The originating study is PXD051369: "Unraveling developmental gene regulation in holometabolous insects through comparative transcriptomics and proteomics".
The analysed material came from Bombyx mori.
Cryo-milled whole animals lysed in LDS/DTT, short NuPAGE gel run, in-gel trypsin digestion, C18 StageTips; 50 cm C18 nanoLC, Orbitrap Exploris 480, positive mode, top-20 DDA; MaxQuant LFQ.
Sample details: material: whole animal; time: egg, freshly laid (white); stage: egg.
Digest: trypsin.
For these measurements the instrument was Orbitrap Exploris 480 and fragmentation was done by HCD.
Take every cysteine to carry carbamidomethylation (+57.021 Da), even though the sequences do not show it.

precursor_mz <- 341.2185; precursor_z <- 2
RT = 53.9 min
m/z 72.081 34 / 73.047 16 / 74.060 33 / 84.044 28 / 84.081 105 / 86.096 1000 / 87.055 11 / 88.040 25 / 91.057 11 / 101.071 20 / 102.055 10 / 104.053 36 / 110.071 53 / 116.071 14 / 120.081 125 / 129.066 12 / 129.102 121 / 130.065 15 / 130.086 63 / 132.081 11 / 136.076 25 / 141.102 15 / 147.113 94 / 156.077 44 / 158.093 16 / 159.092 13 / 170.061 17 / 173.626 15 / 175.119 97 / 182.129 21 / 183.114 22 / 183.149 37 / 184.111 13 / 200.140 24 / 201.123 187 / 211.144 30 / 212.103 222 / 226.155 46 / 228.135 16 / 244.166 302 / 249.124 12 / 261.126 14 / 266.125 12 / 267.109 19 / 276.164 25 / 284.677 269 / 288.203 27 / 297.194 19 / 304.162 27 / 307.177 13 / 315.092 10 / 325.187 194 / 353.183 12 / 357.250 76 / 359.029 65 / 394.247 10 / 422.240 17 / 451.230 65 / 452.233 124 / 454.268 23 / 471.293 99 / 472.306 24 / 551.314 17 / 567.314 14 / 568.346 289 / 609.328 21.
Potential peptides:
1. (+26)-AVGALPK | low, 55%
Fragment ions: 147.113 -> y1 | 244.166 -> y2 | 357.250 -> y3 | 325.187 -> b4 | 129.102 -> y1-H2O | 130.086 -> y1-NH3 | 307.177 -> b4-H2O | 226.155 -> a3 | 297.194 -> a4 | 101.071 -> internal GA-CO | 129.066 -> internal GA | 183.149 -> internal LP-CO | 211.144 -> internal LP | 228.135 -> internal VGA | 72.081 -> immonium V | 84.081 -> immonium K-NH3 | 86.096 -> immonium L/I